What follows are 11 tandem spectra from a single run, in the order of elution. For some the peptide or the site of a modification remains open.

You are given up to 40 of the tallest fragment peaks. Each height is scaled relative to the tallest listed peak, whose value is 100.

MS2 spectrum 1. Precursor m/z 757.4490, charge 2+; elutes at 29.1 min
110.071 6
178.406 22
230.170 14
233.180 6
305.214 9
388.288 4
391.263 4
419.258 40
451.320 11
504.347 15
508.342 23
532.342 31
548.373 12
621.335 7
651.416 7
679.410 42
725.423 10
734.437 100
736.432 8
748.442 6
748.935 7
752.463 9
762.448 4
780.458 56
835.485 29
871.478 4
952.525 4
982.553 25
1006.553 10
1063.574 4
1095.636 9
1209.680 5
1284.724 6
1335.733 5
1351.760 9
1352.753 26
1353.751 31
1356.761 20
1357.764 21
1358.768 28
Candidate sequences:
- (+304.21)-NIFTPEGK(+304.21), almost certain
Mods: a TMTpro tag on the N-terminus and a TMTpro tag on K8; Share of listed intensity explained: 64%; Protein: Mitochondrial carnitine/acylcarnitine carrier protein (SLC25A20, O43772); Observed mass: 1512.883 Da
Peak annotations:
y4: 734.437
b4: 780.458
b3: 679.410
b1: 419.258
b2: 532.342
y5: 835.485
y6: 982.553
y2: 508.342
a2: 504.347
y1: 451.320
b6: 1006.553
intact tag: 305.214
y7: 1095.636
a4: 752.463
prec-NH3 2+: 748.935
a3: 651.416
prec-H2O 2+: 748.442
b4-H2O: 762.448
a1: 391.263
b7: 1063.574

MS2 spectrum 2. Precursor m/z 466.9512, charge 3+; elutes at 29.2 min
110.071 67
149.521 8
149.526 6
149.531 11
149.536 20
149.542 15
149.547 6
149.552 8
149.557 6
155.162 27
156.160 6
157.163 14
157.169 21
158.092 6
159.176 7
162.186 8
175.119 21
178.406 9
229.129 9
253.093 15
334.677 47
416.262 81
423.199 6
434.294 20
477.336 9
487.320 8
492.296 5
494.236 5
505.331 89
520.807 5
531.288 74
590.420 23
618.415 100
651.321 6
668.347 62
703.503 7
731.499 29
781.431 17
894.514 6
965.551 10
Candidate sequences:
- (+304.21)-TVLVADHLAR, highly likely
Mods: a TMTpro tag on the N-terminus; Share of listed intensity explained: 42%; Protein: DALR anticodon-binding domain-containing protein 3 (DALRD3, Q5D0E6); Observed mass: 1397.832 Da
Peak annotations:
b3: 618.415
b2: 505.331
imm(H): 110.071
a3: 590.420
y1: 175.119
y7: 781.431
internal-DH: 253.093
y2-NH3: 229.129
a2: 477.336
b2-H2O: 487.320
y8: 894.514
y1-NH3: 158.092
internal-VADH: 423.199
b7 2+: 520.807

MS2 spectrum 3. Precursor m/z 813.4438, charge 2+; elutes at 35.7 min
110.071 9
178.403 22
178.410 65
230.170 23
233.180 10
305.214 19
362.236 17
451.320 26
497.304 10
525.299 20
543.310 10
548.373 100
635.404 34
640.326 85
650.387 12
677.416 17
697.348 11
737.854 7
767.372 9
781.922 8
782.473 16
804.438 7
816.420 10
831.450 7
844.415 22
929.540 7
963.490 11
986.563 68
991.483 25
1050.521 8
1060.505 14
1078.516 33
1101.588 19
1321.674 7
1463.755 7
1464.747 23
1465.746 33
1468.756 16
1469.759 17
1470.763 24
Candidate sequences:
- (+304.21)-GYDGFFSPK(+304.21), almost certain
Mods: a TMTpro tag on the N-terminus and a TMTpro tag on K9; Share of listed intensity explained: 64%; Protein: CCR4-NOT transcription complex subunit 6-like (CNOT6L, Q96LI5); Observed mass: 1624.873 Da
Peak annotations:
y2: 548.373
b3: 640.326
y6: 986.563
y3: 635.404
b7: 1078.516
y1: 451.320
b6: 991.483
b5: 844.415
b2: 525.299
intact tag: 305.214
y7: 1101.588
b1: 362.236
y4: 782.473
b7-H2O: 1060.505
a6: 963.490
b4: 697.348
a2: 497.304
a5: 816.420
a7: 1050.521
y5: 929.540
prec-H2O 2+: 804.438

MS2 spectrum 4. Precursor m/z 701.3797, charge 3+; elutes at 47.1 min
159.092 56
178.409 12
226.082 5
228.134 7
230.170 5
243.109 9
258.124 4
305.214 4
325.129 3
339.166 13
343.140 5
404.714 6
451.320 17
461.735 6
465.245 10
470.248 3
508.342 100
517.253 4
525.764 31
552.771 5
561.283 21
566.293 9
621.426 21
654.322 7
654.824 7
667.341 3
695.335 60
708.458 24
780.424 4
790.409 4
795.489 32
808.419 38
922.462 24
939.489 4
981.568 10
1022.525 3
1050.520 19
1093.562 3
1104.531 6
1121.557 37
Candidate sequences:
- (+304.21)-C(+57.02)TELNQAWSSLGK(+304.21), almost certain
Mods: a TMTpro tag on the N-terminus, carbamidomethylation on C1 and a TMTpro tag on K13; Share of listed intensity explained: 79%; Protein: Spectrin alpha chain, non-erythrocytic 1 (SPTAN1, Q13813); Observed mass: 2101.117 Da
Peak annotations:
y2: 508.342
b3: 695.335
imm(W): 159.092
b4: 808.419
b7: 1121.557
y5: 795.489
y4: 708.458
b5: 922.462
y3: 621.426
b6: 1050.520
y1: 451.320
b1: 465.245
y6: 981.568
b2: 566.293
internal-NQ: 243.109
internal-LN: 228.134
b7-NH3: 1104.531
intact tag: 305.214
b4-H2O: 790.409
internal-AW: 258.124
a4: 780.424
a3: 667.341
a7: 1093.562
a6: 1022.525

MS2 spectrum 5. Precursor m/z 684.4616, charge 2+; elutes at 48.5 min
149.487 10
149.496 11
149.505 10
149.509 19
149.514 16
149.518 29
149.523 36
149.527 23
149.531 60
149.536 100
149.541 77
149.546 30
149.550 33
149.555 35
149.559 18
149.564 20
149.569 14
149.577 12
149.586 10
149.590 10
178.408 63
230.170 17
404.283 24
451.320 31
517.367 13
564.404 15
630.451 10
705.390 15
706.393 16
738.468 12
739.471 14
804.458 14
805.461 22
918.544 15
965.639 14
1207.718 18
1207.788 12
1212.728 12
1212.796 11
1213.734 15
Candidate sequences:
- (+304.21)-VLISSLK(+304.21), more likely than not
- (+304.21)-VILSSLK(+304.21), less likely
Leucine and isoleucine cannot be told apart here.
Observed mass: 1366.909 Da
Peak annotations for the first candidate:
y1: 451.320
b1: 404.283
y2: 564.404
b2: 517.367
y4: 738.468
b3: 630.451

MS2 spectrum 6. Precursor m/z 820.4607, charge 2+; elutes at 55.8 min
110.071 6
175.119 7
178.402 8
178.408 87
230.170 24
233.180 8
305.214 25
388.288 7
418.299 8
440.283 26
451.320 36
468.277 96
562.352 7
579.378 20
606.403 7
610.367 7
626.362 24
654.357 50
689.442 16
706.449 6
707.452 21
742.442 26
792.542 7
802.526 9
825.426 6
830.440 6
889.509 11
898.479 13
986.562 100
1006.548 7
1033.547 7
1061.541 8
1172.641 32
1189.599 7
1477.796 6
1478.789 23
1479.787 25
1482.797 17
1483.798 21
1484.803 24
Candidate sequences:
- (+304.21)-YWPFYQK(+304.21), almost certain
Mods: a TMTpro tag on the N-terminus and a TMTpro tag on K7; Share of listed intensity explained: 57%; Protein: Glycine amidinotransferase, mitochondrial (GATM, P50440); Observed mass: 1638.907 Da
Peak annotations:
y5: 986.562
b1: 468.277
b2: 654.357
y1: 451.320
y6: 1172.641
y3: 742.442
a1: 440.283
intact tag: 305.214
a2: 626.362
y2: 579.378
b4: 898.479
y4: 889.509
b5: 1061.541
b6: 1189.599
a5: 1033.547
y2-NH3: 562.352

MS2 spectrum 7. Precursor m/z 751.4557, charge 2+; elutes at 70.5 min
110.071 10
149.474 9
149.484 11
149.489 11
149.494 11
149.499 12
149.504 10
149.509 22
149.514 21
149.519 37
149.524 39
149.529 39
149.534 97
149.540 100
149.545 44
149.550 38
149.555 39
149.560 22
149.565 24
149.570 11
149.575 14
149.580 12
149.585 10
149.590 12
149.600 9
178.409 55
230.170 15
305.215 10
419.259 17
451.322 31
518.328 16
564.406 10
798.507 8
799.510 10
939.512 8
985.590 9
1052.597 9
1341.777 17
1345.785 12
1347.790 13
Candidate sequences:
- (+304.21)-NVWSFLK(+304.21), highly likely
Mods: a TMTpro tag on the N-terminus and a TMTpro tag on K7; Share of listed intensity explained: 10%; Protein: Protein transport protein Sec31A (SEC31A, O94979); Observed mass: 1500.897 Da
Peak annotations:
y1: 451.322
b1: 419.259
b2: 518.328
intact tag: 305.215
y2: 564.406
y4: 798.507

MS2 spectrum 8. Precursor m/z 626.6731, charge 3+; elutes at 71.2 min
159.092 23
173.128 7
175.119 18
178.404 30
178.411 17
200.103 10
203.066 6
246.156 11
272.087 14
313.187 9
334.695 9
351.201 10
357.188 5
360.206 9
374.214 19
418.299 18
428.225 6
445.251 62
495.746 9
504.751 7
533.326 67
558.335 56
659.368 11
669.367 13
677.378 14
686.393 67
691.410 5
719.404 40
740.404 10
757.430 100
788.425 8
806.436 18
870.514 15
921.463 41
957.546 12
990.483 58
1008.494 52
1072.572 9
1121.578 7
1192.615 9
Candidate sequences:
- (+304.21)-LDWSDSLAQLAQAR, almost certain
Mods: a TMTpro tag on the N-terminus; Share of listed intensity explained: 85%; Observed mass: 1876.997 Da
Peak annotations:
y7: 757.430
y6: 686.393
b2: 533.326
y4: 445.251
b6-H2O: 990.483
y5: 558.335
b6: 1008.494
b5: 921.463
b3: 719.404
imm(W): 159.092
y3: 374.214
y1: 175.119
b4: 806.436
b1: 418.299
y8: 870.514
y6-NH3: 669.367
y9: 957.546
y2: 246.156
y7-NH3: 740.404
internal-AQ: 200.103
y10: 1072.572
b8: 1192.615
internal-LAQ: 313.187
b4-H2O: 788.425
b7: 1121.578
internal-SD: 203.066
y4-NH3: 428.225
a3: 691.410
y3-NH3: 357.188

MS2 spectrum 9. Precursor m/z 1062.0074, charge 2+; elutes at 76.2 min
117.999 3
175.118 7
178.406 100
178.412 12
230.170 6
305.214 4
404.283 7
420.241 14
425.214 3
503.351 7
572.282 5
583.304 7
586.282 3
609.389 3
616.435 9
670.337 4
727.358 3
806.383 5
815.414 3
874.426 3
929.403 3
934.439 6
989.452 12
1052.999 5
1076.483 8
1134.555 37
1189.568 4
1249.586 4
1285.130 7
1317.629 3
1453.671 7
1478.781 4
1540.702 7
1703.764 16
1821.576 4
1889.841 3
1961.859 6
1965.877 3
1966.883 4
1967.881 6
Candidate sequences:
- (+304.21)-DYSGFDSIQSFFYSR, almost certain
Mods: a TMTpro tag on the N-terminus; Share of listed intensity explained: 46%; Protein: S-adenosylmethionine decarboxylase proenzyme (AMD1, P17707); Observed mass: 2122.000 Da
Peak annotations:
y9: 1134.555
y14: 1703.764
b1: 420.241
b6: 989.452
b7: 1076.483
y13: 1540.702
y12: 1453.671
y1: 175.118
b2: 583.304
y7: 934.439
prec-H2O 2+: 1052.999
y6: 806.383
y4: 572.282
b8: 1189.568
b3: 670.337
y10: 1249.586
intact tag: 305.214
y3: 425.214
b4: 727.358
b5: 874.426
b9: 1317.629

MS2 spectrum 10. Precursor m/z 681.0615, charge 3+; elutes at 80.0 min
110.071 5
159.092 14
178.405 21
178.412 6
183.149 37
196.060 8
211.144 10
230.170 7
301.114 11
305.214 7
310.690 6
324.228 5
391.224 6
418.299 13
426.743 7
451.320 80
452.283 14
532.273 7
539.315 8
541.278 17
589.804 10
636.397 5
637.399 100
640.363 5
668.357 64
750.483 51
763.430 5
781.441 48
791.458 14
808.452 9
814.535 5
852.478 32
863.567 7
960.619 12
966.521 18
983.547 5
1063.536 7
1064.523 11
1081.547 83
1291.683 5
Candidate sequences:
- (+304.21)-FSELANDPILWK(+304.21), almost certain
Mods: a TMTpro tag on the N-terminus and a TMTpro tag on K12; Share of listed intensity explained: 82%; Protein: F-box only protein 11 (FBXO11, Q86XK2); Observed mass: 2040.163 Da
Peak annotations:
y2: 637.399
b7: 1081.547
y1: 451.320
b3: 668.357
y3: 750.483
b4: 781.441
internal-PI-CO: 183.149
b5: 852.478
b6: 966.521
imm(W): 159.092
b1: 452.283
y5: 960.619
internal-AND: 301.114
b7-NH3: 1064.523
internal-PI: 211.144
b2: 539.315
intact tag: 305.214
y4: 863.567
b7-H2O: 1063.536
y2-NH3 2+: 310.690
b4-H2O: 763.430
internal-PIL: 324.228
b9: 1291.683
a3: 640.363

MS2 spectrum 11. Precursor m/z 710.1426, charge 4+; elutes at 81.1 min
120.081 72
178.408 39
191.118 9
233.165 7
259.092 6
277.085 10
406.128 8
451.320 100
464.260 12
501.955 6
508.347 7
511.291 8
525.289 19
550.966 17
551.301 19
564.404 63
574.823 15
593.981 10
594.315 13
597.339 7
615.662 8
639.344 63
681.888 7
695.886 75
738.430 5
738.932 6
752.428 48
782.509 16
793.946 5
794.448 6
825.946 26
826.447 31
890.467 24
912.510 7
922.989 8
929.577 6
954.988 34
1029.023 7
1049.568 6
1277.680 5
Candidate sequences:
- (+304.21)-VLHEEHVELLM(+15.99)EEFAFLK(+304.21), almost certain
Mods: a TMTpro tag on the N-terminus, oxidation on M11 and a TMTpro tag on K18; Share of listed intensity explained: 85%; Protein: Biliverdin reductase A (BLVRA, P53004); Observed mass: 2836.541 Da
Peak annotations:
y1: 451.320
b9 2+: 695.886
imm(F): 120.081
b8 2+: 639.344
y2: 564.404
b10 2+: 752.428
b13 2+: 954.988
b11 2+ isotope: 826.447
b11 2+: 825.946
b12 2+: 890.467
b6 2+: 525.289
b11 3+ isotope: 551.301
b11 3+: 550.966
y4: 782.509
b7 2+: 574.823
b12 3+ isotope: 594.315
b9 3+: 464.260
b12 3+: 593.981
internal-M(+15.99)E: 277.085
internal-M(+15.99)EE: 406.128
b5: 912.510
internal-EE: 259.092
y5: 929.577
b10 3+: 501.955
b6: 1049.568
b8: 1277.680

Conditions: Species of origin: Homo sapiens. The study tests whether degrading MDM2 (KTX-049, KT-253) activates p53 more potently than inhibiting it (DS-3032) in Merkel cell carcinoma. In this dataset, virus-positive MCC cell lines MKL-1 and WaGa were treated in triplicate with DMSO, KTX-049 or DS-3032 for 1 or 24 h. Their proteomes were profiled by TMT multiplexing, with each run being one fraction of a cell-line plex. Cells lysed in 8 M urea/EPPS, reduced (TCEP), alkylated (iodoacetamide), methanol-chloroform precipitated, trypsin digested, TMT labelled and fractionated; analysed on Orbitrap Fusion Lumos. Digestion protease: trypsin. Run on Orbitrap Fusion Lumos, fragmented with HCD.